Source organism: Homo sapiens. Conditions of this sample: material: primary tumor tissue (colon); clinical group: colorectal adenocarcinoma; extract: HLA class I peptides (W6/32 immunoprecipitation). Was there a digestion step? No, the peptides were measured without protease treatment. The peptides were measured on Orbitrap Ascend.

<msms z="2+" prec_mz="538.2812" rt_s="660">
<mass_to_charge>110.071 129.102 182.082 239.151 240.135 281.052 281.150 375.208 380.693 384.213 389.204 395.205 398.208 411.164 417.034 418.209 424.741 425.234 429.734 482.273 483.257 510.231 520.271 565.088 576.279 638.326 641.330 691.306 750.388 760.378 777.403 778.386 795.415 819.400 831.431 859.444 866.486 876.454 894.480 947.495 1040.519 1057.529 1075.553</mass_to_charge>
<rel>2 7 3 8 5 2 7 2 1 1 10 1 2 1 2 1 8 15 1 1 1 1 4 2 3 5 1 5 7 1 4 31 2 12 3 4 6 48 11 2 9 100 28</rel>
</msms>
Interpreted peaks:
182.082 y1 +Y
281.150 y2 +V
418.209 y3 +H
576.279 y5 +TG
691.306 y6 +D
819.400 y7 +K
947.495 y8 +K
795.415 b7
398.208 b7^2+
894.480 b8 +V
239.151 b2-H2O
240.135 b2-NH3
482.273 b4-H2O
483.257 b4-NH3
641.330 b6-NH3
777.403 b7-H2O
778.386 b7-NH3
389.204 b7-H2O^2+
866.486 a8
1075.553 p
395.205 internal TGHV
411.164 internal DTGH
110.071 imm. H
Interpretation: QKKDTGHVY (very strong)
Formula: C47H74N14O15; Share of listed intensity explained: 39%; From protein: Serine/threonine-protein kinase 38 (STK38, Q15208); Protein positions: 107-115; Protein's organism: Homo sapiens; Precursor neutral mass: 1074.548 Da; Order not fixed by the main ion series: T5-G6